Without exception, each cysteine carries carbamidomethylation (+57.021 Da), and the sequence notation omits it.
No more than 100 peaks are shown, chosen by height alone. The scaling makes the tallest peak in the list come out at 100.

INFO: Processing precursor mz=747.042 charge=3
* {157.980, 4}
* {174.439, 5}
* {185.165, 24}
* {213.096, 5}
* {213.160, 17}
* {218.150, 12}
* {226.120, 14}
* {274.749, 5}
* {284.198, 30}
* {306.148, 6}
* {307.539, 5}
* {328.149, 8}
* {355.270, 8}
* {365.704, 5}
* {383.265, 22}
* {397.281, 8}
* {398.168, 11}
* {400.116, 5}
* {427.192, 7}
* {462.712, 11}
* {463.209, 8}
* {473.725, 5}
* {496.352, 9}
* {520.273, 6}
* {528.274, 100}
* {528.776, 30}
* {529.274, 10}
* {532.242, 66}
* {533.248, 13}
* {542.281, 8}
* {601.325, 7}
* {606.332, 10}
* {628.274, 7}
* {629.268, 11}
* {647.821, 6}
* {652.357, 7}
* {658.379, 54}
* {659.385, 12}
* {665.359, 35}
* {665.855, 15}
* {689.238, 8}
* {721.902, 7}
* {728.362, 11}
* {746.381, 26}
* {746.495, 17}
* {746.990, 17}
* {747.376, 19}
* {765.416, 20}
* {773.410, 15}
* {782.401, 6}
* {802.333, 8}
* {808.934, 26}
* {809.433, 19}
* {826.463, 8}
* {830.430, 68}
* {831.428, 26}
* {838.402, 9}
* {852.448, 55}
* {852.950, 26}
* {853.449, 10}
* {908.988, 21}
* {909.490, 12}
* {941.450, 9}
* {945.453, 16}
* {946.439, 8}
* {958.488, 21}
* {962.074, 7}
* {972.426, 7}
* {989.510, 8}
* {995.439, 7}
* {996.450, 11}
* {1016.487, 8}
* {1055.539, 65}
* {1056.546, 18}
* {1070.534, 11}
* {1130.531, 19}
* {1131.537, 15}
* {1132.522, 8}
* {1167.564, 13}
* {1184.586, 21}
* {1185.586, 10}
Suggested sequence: VLAVINTDEDNPQGDPTLEAK
Confidence: high, 99%
Calculated monoisotopic mass: 2238.1016 Da; Bonds covered: 12 of 20; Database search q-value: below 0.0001; Source protein: Ribosome-binding ATPase YchF (ychF, A0A0D8FXZ4); Protein's organism: Ferrimicrobium acidiphilum; Neutral mass: 2238.104 Da; Order not shown by the fragments: V1-L2, N6-D8, E9-D10, P16-E19, A20-K21
Annotation: 218.150 = y(2); 658.379 = y(6); 773.410 = y(7); 830.430 = y(8); 958.488 = y(9); 1055.539 = y(10); 528.274 = y(10)^2; 213.160 = b(2); 284.198 = b(3); 383.265 = b(4); 496.352 = b(5); 826.463 = b(8); 1070.534 = b(10); 1184.586 = b(11); 941.450 = y(9)-17; 1167.564 = b(11)-17; 185.165 = a(2); 355.270 = a(4); 226.120 = internal PQ; 397.281 = internal LAVI; 398.168 = internal PQGD; 528.776 = y(10)^2+i; 529.274 = y(10)^2+2i; 659.385 = y(6)+i; 831.428 = y(8)+i; 1056.546 = y(10)+i; 1185.586 = b(11)+i

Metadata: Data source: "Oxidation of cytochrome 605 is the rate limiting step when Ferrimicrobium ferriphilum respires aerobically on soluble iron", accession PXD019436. Sample organism: Ferrimicrobium acidiphilum DSM 19497. Conditions of this sample: strain: DSM 19497; material: cells. Proteins were subjected to digestion with trypsin. Mass spectrometer: Orbitrap Fusion. Fragmentation method: HCD.